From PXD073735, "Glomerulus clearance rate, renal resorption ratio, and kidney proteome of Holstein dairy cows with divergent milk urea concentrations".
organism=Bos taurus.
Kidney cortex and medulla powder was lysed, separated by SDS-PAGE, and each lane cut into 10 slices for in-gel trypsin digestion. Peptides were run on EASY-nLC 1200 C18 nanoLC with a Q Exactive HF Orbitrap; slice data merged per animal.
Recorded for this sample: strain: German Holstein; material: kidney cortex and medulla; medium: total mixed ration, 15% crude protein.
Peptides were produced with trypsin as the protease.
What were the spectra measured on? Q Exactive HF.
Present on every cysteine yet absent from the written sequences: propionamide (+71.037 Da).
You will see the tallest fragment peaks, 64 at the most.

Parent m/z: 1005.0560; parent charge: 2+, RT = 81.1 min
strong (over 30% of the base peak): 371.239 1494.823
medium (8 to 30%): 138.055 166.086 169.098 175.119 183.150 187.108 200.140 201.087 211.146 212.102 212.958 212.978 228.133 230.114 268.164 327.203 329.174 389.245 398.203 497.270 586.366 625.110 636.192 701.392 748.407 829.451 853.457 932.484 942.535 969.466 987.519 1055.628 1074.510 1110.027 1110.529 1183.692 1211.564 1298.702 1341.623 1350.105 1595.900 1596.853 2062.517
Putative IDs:
1) VSVQTPVDQLLQDGLQLR | very strong, 99%
Molecular formula: C87H149N25O29
Precursor error: +1.1 ppm
Intensity explained: 47%
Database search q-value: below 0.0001
Protein's organism: Bos taurus
Neutral mass: 2008.097 Da
Order not shown by the fragments: V1-S2, V3-T5, P6-V7, G14-L17
Interpreted peaks: 175.119 y_1 +R, 586.366 y_5, 701.392 y_6 +D, 829.451 y_7 +Q, 942.535 y_8 +L, 1055.628 y_9 +L, 1183.692 y_10 +Q, 1298.702 y_11 +D, 1494.823 y_13 +PV, 187.108 b_2 +VS, 853.457 y_15-H2O^2+, 169.098 b_2-H2O, 268.164 b_3-H2O, 497.270 b_5-H2O, 200.140 VQ-CO internal, 212.102 QT-H2O internal, 228.133 VQ internal, 230.114 QT internal